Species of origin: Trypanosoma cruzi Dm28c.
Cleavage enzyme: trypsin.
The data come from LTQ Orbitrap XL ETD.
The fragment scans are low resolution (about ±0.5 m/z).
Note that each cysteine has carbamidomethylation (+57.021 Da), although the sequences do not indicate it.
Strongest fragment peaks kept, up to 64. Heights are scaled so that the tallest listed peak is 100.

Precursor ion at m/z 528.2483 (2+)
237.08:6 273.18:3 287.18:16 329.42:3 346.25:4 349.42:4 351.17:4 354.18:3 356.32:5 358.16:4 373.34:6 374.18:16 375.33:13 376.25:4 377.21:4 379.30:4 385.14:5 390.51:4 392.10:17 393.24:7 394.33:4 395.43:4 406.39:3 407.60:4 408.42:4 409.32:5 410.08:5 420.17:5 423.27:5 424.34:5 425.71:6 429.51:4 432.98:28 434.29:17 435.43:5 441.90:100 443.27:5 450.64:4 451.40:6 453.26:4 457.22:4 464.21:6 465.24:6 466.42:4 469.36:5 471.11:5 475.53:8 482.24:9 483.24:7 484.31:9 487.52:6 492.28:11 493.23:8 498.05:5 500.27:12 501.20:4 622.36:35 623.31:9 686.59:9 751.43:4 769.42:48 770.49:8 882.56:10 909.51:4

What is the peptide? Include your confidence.
[Acetyl]-MLFSCVEK
Match probability: 98%

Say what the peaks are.
441.90: y7++
769.42: y6+
622.36: y5+
432.98: y7-H2O++
434.29: b3+
287.18: b2+
375.33: y3+
882.56: y7+
623.31: y5+ 13C
770.49: y6+ 13C
435.43: b3+ 13C
376.25: y3+ 13C
751.43: y6-H2O+
909.51: b7+

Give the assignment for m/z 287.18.
It is b2+ at m/z 287.18: the first 2 residues (ML), charge 1+.

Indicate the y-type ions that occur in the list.
y3, y5, y6 and y7.

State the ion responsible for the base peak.
The annotation at m/z 441.90 is y7++, which stands for the last 7 residues (LFSCVEK), charge 2+.